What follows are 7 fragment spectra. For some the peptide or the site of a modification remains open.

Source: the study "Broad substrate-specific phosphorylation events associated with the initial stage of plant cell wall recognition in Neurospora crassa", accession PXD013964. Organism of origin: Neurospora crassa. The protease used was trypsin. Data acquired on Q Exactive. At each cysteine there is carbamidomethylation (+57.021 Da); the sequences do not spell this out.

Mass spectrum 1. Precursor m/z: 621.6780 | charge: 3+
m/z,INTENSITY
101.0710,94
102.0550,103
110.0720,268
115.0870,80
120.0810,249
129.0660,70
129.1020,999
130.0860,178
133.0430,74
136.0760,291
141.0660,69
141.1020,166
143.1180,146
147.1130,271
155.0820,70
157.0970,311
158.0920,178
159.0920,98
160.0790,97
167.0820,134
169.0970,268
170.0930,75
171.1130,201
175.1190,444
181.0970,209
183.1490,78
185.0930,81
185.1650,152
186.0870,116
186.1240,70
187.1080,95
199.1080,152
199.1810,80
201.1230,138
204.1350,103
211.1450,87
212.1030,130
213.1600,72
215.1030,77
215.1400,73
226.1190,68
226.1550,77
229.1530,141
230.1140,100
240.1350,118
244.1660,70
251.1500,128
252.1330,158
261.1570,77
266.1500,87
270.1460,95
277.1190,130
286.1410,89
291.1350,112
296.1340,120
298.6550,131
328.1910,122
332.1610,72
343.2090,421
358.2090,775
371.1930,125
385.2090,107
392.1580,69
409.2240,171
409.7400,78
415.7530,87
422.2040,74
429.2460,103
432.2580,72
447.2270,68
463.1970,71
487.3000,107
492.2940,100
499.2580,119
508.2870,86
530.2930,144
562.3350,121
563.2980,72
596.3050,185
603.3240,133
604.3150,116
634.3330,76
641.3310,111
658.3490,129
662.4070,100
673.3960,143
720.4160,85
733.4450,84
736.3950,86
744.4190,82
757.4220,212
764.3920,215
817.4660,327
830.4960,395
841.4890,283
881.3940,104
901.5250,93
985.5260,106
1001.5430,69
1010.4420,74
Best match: SDKPAPPAPTAPATSTLLK (high, 90%)
Monoisotopic mass: 1862.0149 Da; Cleavages seen: 7 of 18; Measured neutral mass: 1862.012 Da
Matched peaks:
ion	m/z
y1-H2O	129.1020
y1-NH3	130.0860
y1	147.1130
y4-NH3 2+	229.1530
b6 2+	298.6550
y8 2+	415.7530
b6	596.3050
y6	662.4070
y7	733.4450
a8	736.3950
b8	764.3920
y8	830.4960
y9	901.5250

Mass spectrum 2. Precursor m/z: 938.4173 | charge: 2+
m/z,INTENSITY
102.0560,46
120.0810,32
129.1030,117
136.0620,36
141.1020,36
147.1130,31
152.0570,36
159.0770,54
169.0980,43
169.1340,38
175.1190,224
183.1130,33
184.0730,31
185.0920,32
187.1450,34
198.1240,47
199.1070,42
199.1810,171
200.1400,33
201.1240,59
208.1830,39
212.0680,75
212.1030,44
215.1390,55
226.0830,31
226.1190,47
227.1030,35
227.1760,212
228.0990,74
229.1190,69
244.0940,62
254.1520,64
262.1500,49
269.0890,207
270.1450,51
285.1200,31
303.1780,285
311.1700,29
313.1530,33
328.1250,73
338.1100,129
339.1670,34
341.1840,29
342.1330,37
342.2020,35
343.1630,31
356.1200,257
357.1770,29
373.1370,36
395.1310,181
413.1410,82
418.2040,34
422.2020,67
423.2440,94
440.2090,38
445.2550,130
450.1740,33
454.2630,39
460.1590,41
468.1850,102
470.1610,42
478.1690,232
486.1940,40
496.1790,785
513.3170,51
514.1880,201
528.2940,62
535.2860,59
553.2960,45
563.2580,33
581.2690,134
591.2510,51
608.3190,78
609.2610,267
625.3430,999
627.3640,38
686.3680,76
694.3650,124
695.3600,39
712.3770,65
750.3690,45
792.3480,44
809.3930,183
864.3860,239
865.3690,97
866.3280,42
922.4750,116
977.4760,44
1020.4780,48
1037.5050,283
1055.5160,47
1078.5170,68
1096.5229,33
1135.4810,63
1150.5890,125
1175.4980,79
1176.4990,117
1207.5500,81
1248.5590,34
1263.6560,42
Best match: TSVS(+79.97)TIETLPAYDDQR (low, 40%) or TSVST(+79.97)IETLPAYDDQR (very low, 20%) or TS(+79.97)VSTIETLPAYDDQR (very low, 15%) or T(+79.97)SVSTIETLPAYDDQR (very low, 10%)
Measured neutral mass: 1874.820 Da
Matched peaks, taking the likeliest candidate:
ion	m/z
immonium E	102.0560
y1	175.1190
b3-H2O	270.1450
y2	303.1780
b4-H3PO4	357.1770
y3	418.2040
y7	864.3860
y8	977.4760
y9	1078.5170
y10	1207.5500

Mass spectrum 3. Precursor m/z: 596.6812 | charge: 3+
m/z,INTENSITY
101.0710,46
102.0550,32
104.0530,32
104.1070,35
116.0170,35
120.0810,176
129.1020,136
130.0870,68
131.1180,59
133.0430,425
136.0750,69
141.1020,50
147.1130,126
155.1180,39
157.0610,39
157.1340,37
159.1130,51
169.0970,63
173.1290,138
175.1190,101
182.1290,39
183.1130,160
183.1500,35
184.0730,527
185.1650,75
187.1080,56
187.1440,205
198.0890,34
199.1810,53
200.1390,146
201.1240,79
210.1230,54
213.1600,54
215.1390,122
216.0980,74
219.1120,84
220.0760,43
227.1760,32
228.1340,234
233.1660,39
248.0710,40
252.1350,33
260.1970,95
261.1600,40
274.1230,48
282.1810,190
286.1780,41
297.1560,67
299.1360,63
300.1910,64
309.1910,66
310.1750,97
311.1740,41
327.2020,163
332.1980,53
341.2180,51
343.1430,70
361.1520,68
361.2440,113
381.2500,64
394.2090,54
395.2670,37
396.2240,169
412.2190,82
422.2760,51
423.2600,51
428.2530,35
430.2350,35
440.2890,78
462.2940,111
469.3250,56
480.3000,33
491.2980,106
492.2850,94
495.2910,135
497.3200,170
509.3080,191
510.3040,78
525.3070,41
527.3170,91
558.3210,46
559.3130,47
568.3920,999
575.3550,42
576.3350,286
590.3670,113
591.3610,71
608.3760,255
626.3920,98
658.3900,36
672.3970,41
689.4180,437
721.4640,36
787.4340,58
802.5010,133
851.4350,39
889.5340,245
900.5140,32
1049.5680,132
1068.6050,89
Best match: QVVLSVLCSLLNTTLK (very high, 99%)
Monoisotopic mass: 1787.0227 Da; Cleavages seen: 14 of 15; Measured neutral mass: 1787.022 Da
Matched peaks:
ion	m/z
a1	101.0710
y1-H2O	129.1020
y1-NH3	130.0870
immonium C(cam)	133.0430
y1	147.1130
a2	200.1390
b2-H2O	210.1230
b2	228.1340
y2	260.1970
int VLS-H2O	282.1810
int VLS	300.1910
b3-H2O	309.1910
b3-NH3	310.1750
b3	327.2020
int LLN	341.2180
int LCS-H2O	343.1430
int LCS	361.1520
y3	361.2440
b4-H2O	422.2760
b4-NH3	423.2600
int SLLN	428.2530
b4	440.2890
y4	462.2940
b5-H2O	509.3080
b5	527.3170
y5-H2O	558.3210
y5-NH3	559.3130
y5	576.3350
b6-H2O	608.3760
b6	626.3920
y6-NH3	672.3970
y6	689.4180
b7-H2O	721.4640
y7	802.5010
y8	889.5340
y9	1049.5680

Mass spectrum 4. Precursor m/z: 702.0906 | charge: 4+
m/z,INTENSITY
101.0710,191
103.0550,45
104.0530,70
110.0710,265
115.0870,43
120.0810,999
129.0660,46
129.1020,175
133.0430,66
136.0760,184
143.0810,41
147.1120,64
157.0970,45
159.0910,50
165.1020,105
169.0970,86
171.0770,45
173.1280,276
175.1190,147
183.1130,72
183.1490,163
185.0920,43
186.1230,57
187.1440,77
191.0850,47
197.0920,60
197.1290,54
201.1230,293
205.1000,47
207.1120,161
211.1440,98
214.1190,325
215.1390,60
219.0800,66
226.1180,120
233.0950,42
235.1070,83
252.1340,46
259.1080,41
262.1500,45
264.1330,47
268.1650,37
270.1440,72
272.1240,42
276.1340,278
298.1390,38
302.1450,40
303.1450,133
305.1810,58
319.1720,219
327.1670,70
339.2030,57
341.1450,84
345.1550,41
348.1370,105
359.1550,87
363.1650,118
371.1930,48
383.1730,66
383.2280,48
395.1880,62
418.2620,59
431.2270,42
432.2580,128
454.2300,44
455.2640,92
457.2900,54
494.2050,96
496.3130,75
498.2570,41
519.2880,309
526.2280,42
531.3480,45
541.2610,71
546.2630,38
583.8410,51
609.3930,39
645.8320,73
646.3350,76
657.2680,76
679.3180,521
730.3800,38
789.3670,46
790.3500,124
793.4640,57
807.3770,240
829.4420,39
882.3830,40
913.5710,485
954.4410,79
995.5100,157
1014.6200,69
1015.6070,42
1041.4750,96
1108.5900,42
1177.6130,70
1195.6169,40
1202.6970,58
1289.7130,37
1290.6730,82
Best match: MSFQYPGTAKPQISDISFQCSLGSR (very high, 99%)
Monoisotopic mass: 2804.3262 Da; Cleavages seen: 12 of 24; Measured neutral mass: 2804.333 Da
Matched peaks:
ion	m/z
immonium Q	101.0710
immonium M	104.0530
immonium F	120.0810
immonium C(cam)	133.0430
immonium Y	136.0760
y1	175.1190
a2	191.0850
b2	219.0800
y2	262.1500
y3-NH3	302.1450
y3	319.1720
int PGTA	327.1670
int PQI	339.2030
int SFQ-H2O	345.1550
b3-H2O	348.1370
int SFQ	363.1650
y7-H2O 2+	395.1880
y4	432.2580
int PGTAK	455.2640
b4	494.2050
y5	519.2880
int SFQY	526.2280
int PQISD	541.2610
b5	657.2680
y6	679.3180
y7-H2O	789.3670
y7-NH3	790.3500
y7	807.3770
y8	954.4410
y9	1041.4750

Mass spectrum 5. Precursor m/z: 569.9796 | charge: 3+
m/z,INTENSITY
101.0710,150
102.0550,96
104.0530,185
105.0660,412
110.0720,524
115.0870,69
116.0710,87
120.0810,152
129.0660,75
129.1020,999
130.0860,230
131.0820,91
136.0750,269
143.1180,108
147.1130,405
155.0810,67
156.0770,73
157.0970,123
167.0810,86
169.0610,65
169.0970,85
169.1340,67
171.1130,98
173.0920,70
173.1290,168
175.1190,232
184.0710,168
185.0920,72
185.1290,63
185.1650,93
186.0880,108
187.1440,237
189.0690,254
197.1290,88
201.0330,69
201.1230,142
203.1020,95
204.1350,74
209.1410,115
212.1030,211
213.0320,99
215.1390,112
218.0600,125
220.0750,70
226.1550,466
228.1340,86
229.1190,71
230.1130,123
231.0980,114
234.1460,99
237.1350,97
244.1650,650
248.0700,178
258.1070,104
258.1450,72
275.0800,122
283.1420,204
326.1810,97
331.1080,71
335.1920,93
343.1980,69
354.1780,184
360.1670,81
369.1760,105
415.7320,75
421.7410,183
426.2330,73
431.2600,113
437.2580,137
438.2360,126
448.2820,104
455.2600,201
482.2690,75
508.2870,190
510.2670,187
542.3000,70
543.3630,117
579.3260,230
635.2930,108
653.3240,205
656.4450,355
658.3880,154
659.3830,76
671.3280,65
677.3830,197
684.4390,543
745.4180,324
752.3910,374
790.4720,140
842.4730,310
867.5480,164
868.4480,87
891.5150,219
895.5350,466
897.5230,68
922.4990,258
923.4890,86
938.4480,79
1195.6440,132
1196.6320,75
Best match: MGVPKPGGAAPSGGLGGGIK (high, 90%)
Monoisotopic mass: 1706.9138 Da; Cleavages seen: 7 of 19; Measured neutral mass: 1706.917 Da
Matched peaks:
ion	m/z
immonium M	104.0530
y1-H2O	129.1020
y1-NH3	130.0860
y1	147.1130
b2	189.0690
b8-NH3 2+	354.1780
y10 2+	421.7410
y5	431.2600
y8	658.3880
y9	745.4180
y10	842.4730
y15	1195.6440

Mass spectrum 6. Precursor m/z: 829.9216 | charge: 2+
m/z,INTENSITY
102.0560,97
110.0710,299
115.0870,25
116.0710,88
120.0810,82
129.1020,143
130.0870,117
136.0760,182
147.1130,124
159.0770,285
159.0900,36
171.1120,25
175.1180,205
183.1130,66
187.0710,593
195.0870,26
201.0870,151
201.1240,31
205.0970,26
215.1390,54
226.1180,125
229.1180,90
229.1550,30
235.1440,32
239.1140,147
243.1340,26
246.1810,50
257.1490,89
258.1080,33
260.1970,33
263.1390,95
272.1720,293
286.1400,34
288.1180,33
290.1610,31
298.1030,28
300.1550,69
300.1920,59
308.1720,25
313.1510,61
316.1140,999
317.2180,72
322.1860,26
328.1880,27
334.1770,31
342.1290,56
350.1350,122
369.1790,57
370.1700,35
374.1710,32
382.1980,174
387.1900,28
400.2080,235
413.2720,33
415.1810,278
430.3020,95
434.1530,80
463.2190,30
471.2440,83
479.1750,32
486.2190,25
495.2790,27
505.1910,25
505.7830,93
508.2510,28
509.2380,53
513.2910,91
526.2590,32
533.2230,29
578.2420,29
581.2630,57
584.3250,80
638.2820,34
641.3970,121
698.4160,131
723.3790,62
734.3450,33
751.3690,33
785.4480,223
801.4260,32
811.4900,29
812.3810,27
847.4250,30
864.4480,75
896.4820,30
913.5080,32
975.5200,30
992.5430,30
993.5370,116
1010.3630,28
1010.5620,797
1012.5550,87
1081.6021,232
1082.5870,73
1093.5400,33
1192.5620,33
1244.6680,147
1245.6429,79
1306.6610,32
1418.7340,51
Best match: DAEVYAPQSGPNGLIK (very high, 98%)
Monoisotopic mass: 1657.8312 Da; Cleavages seen: 12 of 15; Measured neutral mass: 1657.829 Da
Matched peaks:
ion	m/z
immonium E	102.0560
y1-H2O	129.1020
y1-NH3	130.0870
immonium Y	136.0760
y1	147.1130
a2	159.0770
int GL	171.1120
b2	187.0710
int AE	201.0870
int EV-CO	201.1240
int PQ	226.1180
int EV	229.1180
int VY-CO	235.1440
y2	260.1970
int VY	263.1390
a3	288.1180
b3-H2O	298.1030
int AEV	300.1550
int PQS	313.1510
b3	316.1140
int VYA	334.1770
int PQSG	370.1700
a4	387.1900
y4-NH3	413.2720
b4	415.1810
y4	430.3020
int AEVY	463.2190
y10 2+	505.7830
b5	578.2420
int PQSGPN	581.2630
y6	641.3970
y7	698.4160
y8	785.4480
y9-NH3	896.4820
y9	913.5080
y10-H2O	992.5430
y10-NH3	993.5370
y10	1010.5620
y11	1081.6021
y12	1244.6680

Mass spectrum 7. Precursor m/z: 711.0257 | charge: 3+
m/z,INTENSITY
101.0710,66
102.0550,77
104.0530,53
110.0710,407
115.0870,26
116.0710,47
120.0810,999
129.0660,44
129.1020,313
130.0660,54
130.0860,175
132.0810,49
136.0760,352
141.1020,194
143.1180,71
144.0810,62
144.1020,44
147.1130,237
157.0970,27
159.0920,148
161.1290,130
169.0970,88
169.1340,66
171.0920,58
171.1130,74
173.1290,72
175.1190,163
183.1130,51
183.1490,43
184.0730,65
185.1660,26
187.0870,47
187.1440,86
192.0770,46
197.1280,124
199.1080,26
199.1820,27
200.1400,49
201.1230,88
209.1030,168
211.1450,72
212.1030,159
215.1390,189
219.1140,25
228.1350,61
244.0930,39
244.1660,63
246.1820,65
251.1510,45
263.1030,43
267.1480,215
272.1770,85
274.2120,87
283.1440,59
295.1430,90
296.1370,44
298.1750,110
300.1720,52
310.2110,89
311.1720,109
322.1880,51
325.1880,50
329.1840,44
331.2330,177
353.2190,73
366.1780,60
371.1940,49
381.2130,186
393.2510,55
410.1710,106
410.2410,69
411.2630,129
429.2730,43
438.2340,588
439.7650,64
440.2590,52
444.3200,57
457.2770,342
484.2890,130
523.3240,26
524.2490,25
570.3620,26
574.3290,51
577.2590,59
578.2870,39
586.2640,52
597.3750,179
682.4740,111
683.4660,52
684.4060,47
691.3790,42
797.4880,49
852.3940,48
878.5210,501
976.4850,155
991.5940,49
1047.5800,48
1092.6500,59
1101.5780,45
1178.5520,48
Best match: FFDLHASHESYLNLPNVK (very high, 99%)
Monoisotopic mass: 2130.0534 Da; Cleavages seen: 11 of 17; Measured neutral mass: 2130.055 Da
Matched peaks:
ion	m/z
immonium E	102.0550
immonium H	110.0710
immonium F	120.0810
y1-H2O	129.1020
y1-NH3	130.0860
immonium Y	136.0760
y1	147.1130
y2	246.1820
a2	267.1480
b2	295.1430
int HAS	296.1370
int PNV	311.1720
int LHA	322.1880
int NLP	325.1880
b6 2+	366.1780
b3	410.1710
y4-NH3	440.2590
y4	457.2770
y5	570.3620
b10-H2O 2+	577.2590
b10 2+	586.2640
y6	684.4060
y7	797.4880
y9	1047.5800